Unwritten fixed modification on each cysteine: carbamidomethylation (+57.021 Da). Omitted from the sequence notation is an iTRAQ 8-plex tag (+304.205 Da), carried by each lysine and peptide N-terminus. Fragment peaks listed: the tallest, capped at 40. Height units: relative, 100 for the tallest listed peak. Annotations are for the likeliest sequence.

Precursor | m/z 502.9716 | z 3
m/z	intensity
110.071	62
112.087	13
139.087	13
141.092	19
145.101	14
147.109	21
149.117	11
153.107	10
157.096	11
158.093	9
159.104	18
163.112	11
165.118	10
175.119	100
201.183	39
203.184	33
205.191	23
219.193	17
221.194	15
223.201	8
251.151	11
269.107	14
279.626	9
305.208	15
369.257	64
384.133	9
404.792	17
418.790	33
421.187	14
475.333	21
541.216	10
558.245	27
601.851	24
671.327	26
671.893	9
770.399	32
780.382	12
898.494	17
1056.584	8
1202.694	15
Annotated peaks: y1 at 175.119 | y3 at 421.187 | y4 at 558.245 | y4^2+ at 279.626 | y5 at 671.327 | y6 at 770.399 | b1^2+ at 369.257 | b2^2+ at 418.790 | b3^2+ at 475.333 | y1-17 at 158.093 | y4-17 at 541.216 | LH internal at 251.151 | HM internal at 269.107 | HMD internal at 384.133 | imm(H) at 110.071 | imm(R-17) at 112.087
Best hit: KVLHMDR
Match confidence: 99%
Modified residues: only the fixed ones
Chemical formula: C52[13C]14H115N19[15N]2O16S
Calculated monoisotopic mass: 1505.8962 Da
Explained intensity: 54%
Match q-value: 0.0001
Neutral mass: 1505.893 Da
Stretches of unproven order: M5-D6

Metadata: Sample from Capra hircus. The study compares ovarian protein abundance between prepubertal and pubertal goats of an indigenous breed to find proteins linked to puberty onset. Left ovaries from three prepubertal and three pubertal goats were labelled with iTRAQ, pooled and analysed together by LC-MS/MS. Sample conditions: strain: Anhui white goat; material: ovary; itraq mix: prepubertal and pubertal ovaries. Cleavage enzyme: trypsin. Tandem mass spectra were obtained on Q Exactive HF.